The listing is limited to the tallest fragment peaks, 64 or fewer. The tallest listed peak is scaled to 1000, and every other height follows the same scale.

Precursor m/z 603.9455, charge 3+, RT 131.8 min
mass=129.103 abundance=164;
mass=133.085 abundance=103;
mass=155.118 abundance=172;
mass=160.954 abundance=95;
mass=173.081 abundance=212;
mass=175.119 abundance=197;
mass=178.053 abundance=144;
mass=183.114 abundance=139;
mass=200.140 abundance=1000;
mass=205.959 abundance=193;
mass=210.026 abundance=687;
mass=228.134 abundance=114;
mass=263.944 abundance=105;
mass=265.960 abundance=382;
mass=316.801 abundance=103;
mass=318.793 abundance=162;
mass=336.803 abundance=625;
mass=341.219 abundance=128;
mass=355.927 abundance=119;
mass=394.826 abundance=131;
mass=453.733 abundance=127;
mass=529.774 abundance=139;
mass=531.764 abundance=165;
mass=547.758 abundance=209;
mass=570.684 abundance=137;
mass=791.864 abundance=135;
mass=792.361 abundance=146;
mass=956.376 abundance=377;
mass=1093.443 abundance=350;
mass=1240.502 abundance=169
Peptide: NLLTQFHSMEMTSDR, probability 90%
Mods: none; Formula: C75H120N22O26S2; Calculated monoisotopic mass: 1808.8186 Da; Matched intensity: 38%; Bond coverage: 6 of 14; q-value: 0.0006; Residues the ladder does not order: N1-L2, T4-Q5, S8-D14
Assignments:
mass=129.103 abundance=164 annotation=unknown;
mass=133.085 abundance=103 annotation=unknown;
mass=155.118 abundance=172 annotation=unknown;
mass=160.954 abundance=95 annotation=unknown;
mass=173.081 abundance=212 annotation=unknown;
mass=175.119 abundance=197 annotation=y1+;
mass=178.053 abundance=144 annotation=unknown;
mass=183.114 abundance=139 annotation=unknown;
mass=200.140 abundance=1000 annotation=a2+;
mass=205.959 abundance=193 annotation=unknown;
mass=210.026 abundance=687 annotation=unknown;
mass=228.134 abundance=114 annotation=b2+;
mass=263.944 abundance=105 annotation=unknown;
mass=265.960 abundance=382 annotation=unknown;
mass=316.801 abundance=103 annotation=unknown;
mass=318.793 abundance=162 annotation=unknown;
mass=336.803 abundance=625 annotation=unknown;
mass=341.219 abundance=128 annotation=b3+;
mass=355.927 abundance=119 annotation=unknown;
mass=394.826 abundance=131 annotation=unknown;
mass=453.733 abundance=127 annotation=unknown;
mass=529.774 abundance=139 annotation=unknown;
mass=531.764 abundance=165 annotation=unknown;
mass=547.758 abundance=209 annotation=unknown;
mass=570.684 abundance=137 annotation=unknown;
mass=791.864 abundance=135 annotation=y13++;
mass=792.361 abundance=146 annotation=y13++ iso1;
mass=956.376 abundance=377 annotation=y8+;
mass=1093.443 abundance=350 annotation=y9+;
mass=1240.502 abundance=169 annotation=y10+

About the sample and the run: The study covers Leishmania tarentolae and Trypanosoma cruzi strain CL Brener. The proteins had been digested by trypsin. Data were collected on Q Exactive.